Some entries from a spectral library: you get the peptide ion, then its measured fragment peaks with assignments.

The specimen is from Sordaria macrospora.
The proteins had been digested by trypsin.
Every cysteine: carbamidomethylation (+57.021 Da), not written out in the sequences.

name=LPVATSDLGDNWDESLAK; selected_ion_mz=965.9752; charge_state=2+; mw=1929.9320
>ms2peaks
> (147.113 107) "y(1)"
> (169.133 255) "int(PV-CO)"
> (183.149 288) "a(2)"
> (197.129 235) "int(PV)"
> (211.144 663) "b(2)"
> (218.150 208) "y(2)"
> (268.165 460) "int(PVA)"
> (292.202 73) "b(3)-H2O"
> (310.212 333) "b(3)"
> (331.233 90) "y(3)"
> (351.203 149)
> (353.254 153) "a(4)"
> (369.214 139) "int(PVAT)"
> (381.250 313) "b(4)"
> (418.266 204) "y(4)"
> (464.287 97) "b(5)-H2O"
> (482.299 113) "b(5)"
> (547.309 238) "y(5)"
> (571.268 100) "int(PVATSD)"
> (662.334 174) "y(6)"
> (666.347 79) "b(7)-H2O"
> (684.357 274) "b(7)"
> (797.443 94) "b(8)"
> (848.417 140) "y(7)"
> (900.436 74)
> (909.431 204) "y(17)²⁺"
> (956.966 102) "parent-H2O²⁺"
> (962.458 342) "y(8)"
> (969.494 77) "b(10)"
> (1077.484 158) "y(9)"
> (1083.534 96) "b(11)"
> (1134.510 999) "y(10)"
> (1247.598 543) "y(11)"
> (1362.616 398) "y(12)"
> (1449.654 683) "y(13)"
> (1450.626 70)
> (1550.692 851) "y(14)"
> (1603.714 113) "y(15)-H2O"
> (1621.732 927) "y(15)"
> (1720.804 300) "y(16)"
//
Match probability: 99%

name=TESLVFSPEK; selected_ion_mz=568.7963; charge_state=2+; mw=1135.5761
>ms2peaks
> (84.081 88) "K-NH3 immonium"
> (86.097 390) "L/I immonium"
> (102.055 103) "E immonium"
> (120.081 281) "F immonium"
> (129.102 170) "y(1)-H2O"
> (136.075 115)
> (140.070 92)
> (147.113 122) "y(1)"
> (157.097 127) "int(SP-CO)"
> (168.065 93)
> (173.128 84) "int(SL-CO)"
> (185.091 256) "int(SP)"
> (193.097 110)
> (201.086 103)
> (201.122 131) "int(SL)"
> (203.102 625) "a(2)"
> (215.139 88)
> (227.101 95) "int(PE)"
> (231.097 475) "b(2)"
> (244.165 263)
> (300.119 168) "b(3)-H2O"
> (318.128 130) "b(3)"
> (341.217 999)
> (373.207 490) "y(3)"
> (386.167 99)
> (413.203 88) "b(4)-H2O"
> (460.240 293) "y(4)"
> (468.760 338)
> (551.356 106)
> (596.306 111)
> (607.308 372) "y(5)"
> (618.322 122)
> (638.393 116)
> (706.375 308) "y(6)"
> (732.406 124)
> (752.428 140)
> (819.460 125) "y(7)"
> (839.463 354)
> (906.490 654) "y(8)"
> (936.517 280)
//
Match probability: 99%